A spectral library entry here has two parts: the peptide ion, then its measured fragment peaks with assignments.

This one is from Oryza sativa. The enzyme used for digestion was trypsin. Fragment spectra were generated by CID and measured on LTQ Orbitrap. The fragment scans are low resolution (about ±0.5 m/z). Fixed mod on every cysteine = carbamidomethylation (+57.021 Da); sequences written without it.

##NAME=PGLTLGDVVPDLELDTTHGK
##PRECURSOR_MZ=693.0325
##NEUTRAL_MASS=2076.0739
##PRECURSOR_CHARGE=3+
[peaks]
#1 351.41(5)
#2 369.04(5) b4
#3 386.17(4) y7²⁺
#4 436.25(6)
#5 442.43(4)
#6 455.19(10)
#7 464.16(9) b5-H2O
#8 482.15(12) b5
#9 507.15(9) y9²⁺
#10 508.07(5)
#11 543.30(13) y5
#12 604.34(11)
#13 613.47(100) y11²⁺
#14 614.42(5)
#15 636.16(14) b7-H2O
#16 654.17(16) b7
#17 655.21(13)
#18 655.86(7)
#19 658.09(24) y6
#20 659.12(7) y6 isotope
#21 663.03(13) y12²⁺
#22 672.47(5)
#23 675.11(5)
#24 678.71(4)
#25 683.32(7)
#26 712.08(4)
#27 735.12(7)
#28 736.30(4)
#29 753.31(20) b8
#30 754.33(5) b8 isotope
#31 755.17(4)
#32 769.88(8) y14²⁺
#33 771.32(25) y7
#34 772.35(5) y7 isotope
#35 798.27(35) y15²⁺
#36 799.02(21)
#37 834.38(15) b9-H2O
#38 835.42(6) b9-H2O isotope
#39 852.31(58) b9
#40 853.42(14) b9 isotope
#41 854.62(9)
#42 855.27(14) y16²⁺
#43 868.87(4) b17²⁺
#44 900.27(12) y8
#45 901.40(7) y8 isotope
#46 905.41(24) y17²⁺
#47 906.10(9)
#48 928.71(6)
#49 937.40(5) b18²⁺
#50 961.92(5) y18²⁺
#51 962.68(4)
#52 983.26(4)
#53 990.33(7) y19²⁺
#54 1013.52(4) y9
#55 1064.32(12) b11
#56 1065.33(7) b11 isotope
#57 1128.62(4)
#58 1177.56(4) b12
#59 1207.61(4)
#60 1224.87(5)
#61 1225.49(48) y11
#62 1226.37(22) y11 isotope
#63 1306.49(13) b13
#64 1325.63(4)
Assignment confidence: confident

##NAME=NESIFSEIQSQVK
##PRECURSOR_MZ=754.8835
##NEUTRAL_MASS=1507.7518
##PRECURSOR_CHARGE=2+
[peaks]
#1 226.14(4) b2-H2O
#2 243.70(5)
#3 302.13(15)
#4 312.69(7)
#5 313.37(15)
#6 331.04(4) b3
#7 359.19(11)
#8 425.92(16) b4-H2O
#9 429.30(4)
#10 442.25(21)
#11 443.27(4)
#12 461.23(33) y4
#13 469.68(5)
#14 472.09(4)
#15 506.91(4)
#16 510.18(6)
#17 510.99(7)
#18 549.86(3)
#19 571.99(11)
#20 573.35(6)
#21 589.29(15) y5
#22 591.10(17) b5
#23 592.14(8) b5 isotope
#24 604.63(4)
#25 605.42(4)
#26 620.31(4)
#27 623.25(14)
#28 633.24(15) y11²⁺
#29 638.28(27)
#30 653.25(4)
#31 656.36(46)
#32 660.22(7) b6-H2O
#33 678.34(5) b6
#34 684.52(5)
#35 701.93(13)
#36 702.60(14)
#37 722.09(4)
#38 728.59(7)
#39 736.37(18)
#40 737.28(26)
#41 738.29(7)
#42 745.00(4)
#43 789.24(7) b7-H2O
#44 790.11(5)
#45 806.95(9)
#46 831.21(19) y7
#47 902.21(7) b8-H2O
#48 909.47(4)
#49 918.40(55) y8
#50 920.25(15) b8
#51 943.27(4)
#52 1001.34(4)
#53 1030.21(5)
#54 1031.17(7)
#55 1047.71(11)
#56 1048.39(35) b9
#57 1065.47(100) y9
#58 1143.28(4)
#59 1178.43(12) y10
#60 1247.25(3)
#61 1263.01(7)
#62 1265.36(23) y11
#63 1344.53(7) b12-H2O
#64 1362.53(24) b12
Assignment confidence: confident

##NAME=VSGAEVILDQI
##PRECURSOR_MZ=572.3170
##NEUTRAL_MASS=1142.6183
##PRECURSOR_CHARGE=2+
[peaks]
#1 226.21(1)
#2 242.31(3) y2-H2O
#3 243.17(1)
#4 244.14(5) b3
#5 260.11(6) y2
#6 315.00(1)
#7 357.13(5) y3-H2O
#8 358.11(3)
#9 375.18(30) y3
#10 426.08(3) b5-H2O
#11 443.53(1)
#12 444.25(10) b5
#13 470.06(10)
#14 471.07(2)
#15 488.13(46) y4
#16 506.76(4)
#17 515.28(2) a6
#18 525.12(7) b6-H2O
#19 543.26(100) b6
#20 549.06(5)
#21 549.89(2)
#22 554.17(4)
#23 554.91(1)
#24 563.29(2)
#25 583.35(2) y5-H2O
#26 584.35(1)
#27 600.73(11)
#28 601.42(65) y5
#29 611.29(1)
#30 628.30(3) a7
#31 638.14(3) b7-H2O
#32 655.65(7)
#33 656.37(67) b7
#34 699.74(2)
#35 700.37(15) y6
#36 751.15(3)
#37 769.15(71) b8
#38 829.01(2)
#39 884.22(15) b9
#40 994.33(1)
#41 1012.30(29) b10
#42 1026.47(2)
Assignment confidence: confident